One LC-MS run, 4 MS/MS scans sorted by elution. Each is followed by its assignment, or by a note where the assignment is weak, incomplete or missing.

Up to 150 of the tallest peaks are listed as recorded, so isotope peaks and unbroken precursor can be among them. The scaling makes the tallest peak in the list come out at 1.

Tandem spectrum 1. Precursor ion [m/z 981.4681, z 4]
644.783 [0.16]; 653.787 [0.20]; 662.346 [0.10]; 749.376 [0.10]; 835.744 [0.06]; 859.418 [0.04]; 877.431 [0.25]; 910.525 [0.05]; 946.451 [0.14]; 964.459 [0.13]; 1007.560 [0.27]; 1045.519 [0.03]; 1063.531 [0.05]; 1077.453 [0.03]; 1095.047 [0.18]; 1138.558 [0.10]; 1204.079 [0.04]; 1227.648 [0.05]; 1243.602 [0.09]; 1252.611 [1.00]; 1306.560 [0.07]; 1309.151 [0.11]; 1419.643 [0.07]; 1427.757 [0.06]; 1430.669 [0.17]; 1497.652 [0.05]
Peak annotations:
1252.611 y23^2+
1007.560 y9
877.431 b6
1095.047 y20^2+
1430.669 y25^2+
946.451 b7-H2O
964.459 b7
1309.151 y24^2+
662.346 b4
749.376 b5
1138.558 y21^2+
1243.602 y23-H2O^2+
1419.643 b10
1306.560 b9
1427.757 y13
1227.648 y11
1063.531 b8
1204.079 y22^2+
859.418 b6-H2O
1045.519 b8-H2O
Candidates:
#1 (+304.21)-AGDNSQSVY(+79.97)IPMSPGAHHFDSLGYPSTTLPVHR (90%)
Cleavages seen: 13 of 32
From protein: GRB2-associated-binding protein 2 (GAB2, Q9UQC2)

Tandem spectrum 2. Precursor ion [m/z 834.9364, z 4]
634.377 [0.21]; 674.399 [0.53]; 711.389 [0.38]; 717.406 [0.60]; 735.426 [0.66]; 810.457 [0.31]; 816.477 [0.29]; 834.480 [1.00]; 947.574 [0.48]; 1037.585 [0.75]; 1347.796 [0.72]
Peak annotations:
1037.585 y10
735.426 b4
717.406 b4-H2O
947.574 b6
711.389 y6
810.457 y7
816.477 b5-H2O
634.377 b3
Candidates:
#1 (+304.21)-EVTTVLQADSAEY(+79.97)AQPLVGGIVGTLHQR (60%)
#2 anything else (40%)

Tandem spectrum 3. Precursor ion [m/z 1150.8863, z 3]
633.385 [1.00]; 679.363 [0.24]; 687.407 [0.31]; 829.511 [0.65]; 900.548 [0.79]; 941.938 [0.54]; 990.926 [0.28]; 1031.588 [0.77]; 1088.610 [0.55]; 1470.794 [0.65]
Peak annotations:
633.385 b3
900.548 b6
1031.588 b7
1470.794 b12
829.511 b5
1088.610 b8
941.938 y17-H3PO4^2+
990.926 y17^2+
Candidates:
#1 (+304.21)-TVQPVAMGPDGLPVDASS(+79.97)VSNNY(+79.97)IQTLGR (20%)
#2 (+304.21)-TVQPVAMGPDGLPVDAS(+79.97)SVSNNY(+79.97)IQTLGR (20%)
#3 (+304.21)-TVQPVAMGPDGLPVDASSVS(+79.97)NNY(+79.97)IQTLGR (20%)
#4 (+304.21)-TVQPVAMGPDGLPVDAS(+79.97)SVS(+79.97)NNYIQTLGR (5%)
#5 anything else (35%)
The site of the modification is ambiguous.

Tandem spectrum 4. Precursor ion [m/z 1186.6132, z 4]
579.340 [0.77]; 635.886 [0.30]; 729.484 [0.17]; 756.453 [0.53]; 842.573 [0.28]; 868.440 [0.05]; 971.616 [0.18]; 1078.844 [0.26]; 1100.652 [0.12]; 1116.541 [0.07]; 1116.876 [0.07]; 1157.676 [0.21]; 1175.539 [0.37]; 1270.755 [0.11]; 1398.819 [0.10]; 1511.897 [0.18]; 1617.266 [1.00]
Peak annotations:
1175.539 y16^2+
842.573 b5
1157.676 b8
1511.897 b11
971.616 b6
729.484 b4
1100.652 b7
1270.755 b9
1398.819 b10
Candidates:
#1 (+304.21)-IIPTLEEGLQLPSPTATSQLPLESDAVEC(+57.02)LNYQHY(+79.97)K(+304.21) (60%)
#2 (+304.21)-IIPTLEEGLQLPSPTATSQLPLESDAVEC(+57.02)LNY(+79.97)QHYK(+304.21) (25%)
The site of the modification is ambiguous.
From protein: Heterogeneous nuclear ribonucleoprotein K (HNRNPK, P61978)

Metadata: The sample material stems from Homo sapiens. Phosphoproteomics study of how lung adenocarcinoma cells with ROS1 fusions adapt their signalling shortly after ALK/ROS1 kinase inhibition, focusing on Mig6 and EGFR feedback. Patient-derived ROS1 fusion cells (Cuto28) were treated with DMSO, afatinib, crizotinib or entrectinib, alone or combined with afatinib, in triplicate. The samples were TMT-multiplexed with a pooled boosting channel and profiled for tyrosine and global phosphorylation. Recorded for this sample: strain: Cuto28 (ROS1 fusion lung adenocarcinoma cell line); material: cells. The protease here was trypsin. Instrument = Q Exactive.